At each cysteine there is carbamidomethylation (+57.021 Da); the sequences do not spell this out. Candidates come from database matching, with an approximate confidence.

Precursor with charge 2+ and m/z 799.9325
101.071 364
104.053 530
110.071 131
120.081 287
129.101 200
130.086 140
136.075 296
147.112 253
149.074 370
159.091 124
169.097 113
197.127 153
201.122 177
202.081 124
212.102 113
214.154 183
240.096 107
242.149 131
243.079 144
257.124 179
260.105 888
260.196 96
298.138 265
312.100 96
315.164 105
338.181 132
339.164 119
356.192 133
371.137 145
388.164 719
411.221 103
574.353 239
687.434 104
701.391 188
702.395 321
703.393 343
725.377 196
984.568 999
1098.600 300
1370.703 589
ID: MQQLNPAEISNLIK
Estimated confidence: confident, 99%
Next best: none close
Formula: C69H119N19O22S | Calculated monoisotopic mass: 1597.8498 Da | Bonds covered: 7 of 13 | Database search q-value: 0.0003 | Observed mass: 1597.850 Da
Marked peaks:
101.071 Q immonium
104.053 M immonium
129.101 y1-H2O+
130.086 y1-NH3+
147.112 y1+
169.097 int PA
201.122 int IS
202.081 int SN
212.102 int NP
214.154 int QL-CO
242.149 int QL
243.079 b2-NH3+
257.124 int QQ
260.105 b2+
260.196 y2+
298.138 int PAE
315.164 int ISN
356.192 int QLN
371.137 b3-NH3+
388.164 b3+
411.221 int PAEI
574.353 y5+
687.434 y6+
984.568 y9+

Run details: The protease used was trypsin. Instrument of acquisition: Q Exactive. Note that fragments of known charge are reported as if singly charged.